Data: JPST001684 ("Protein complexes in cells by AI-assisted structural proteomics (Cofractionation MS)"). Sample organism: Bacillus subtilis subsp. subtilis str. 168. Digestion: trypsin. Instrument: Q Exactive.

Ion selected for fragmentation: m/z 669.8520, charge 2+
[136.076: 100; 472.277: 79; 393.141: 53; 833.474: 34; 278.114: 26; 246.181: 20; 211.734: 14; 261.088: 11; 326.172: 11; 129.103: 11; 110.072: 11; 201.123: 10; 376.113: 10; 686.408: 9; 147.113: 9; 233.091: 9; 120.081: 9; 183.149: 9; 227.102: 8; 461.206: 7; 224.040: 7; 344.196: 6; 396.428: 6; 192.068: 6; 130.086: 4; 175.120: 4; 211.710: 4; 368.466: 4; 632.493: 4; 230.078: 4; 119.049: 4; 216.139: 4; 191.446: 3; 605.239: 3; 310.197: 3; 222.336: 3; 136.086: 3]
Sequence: YNDIFTIPEVK
Posterior probability: 99%
Mods: none; Chemical formula: C63H95N13O19; Protein match: Tryptophan--tRNA ligase (trpS, P21656); Position in protein: 166-176; Organism: Bacillus subtilis; Precursor neutral mass: 1337.689 Da; Stretches of unproven order: Y1-N2, T6-I7, P8-E9
Fragment matches:
136.076  imm(Y)
472.277  y4
393.141  b3
833.474  y7
278.114  b2
246.181  y2
261.088  b2-NH3
326.172  internal PEV
129.103  y1-H2O
376.113  b3-NH3
686.408  y6
147.113  y1
120.081  imm(F)
227.102  internal PE
130.086  y1-NH3
230.078  internal ND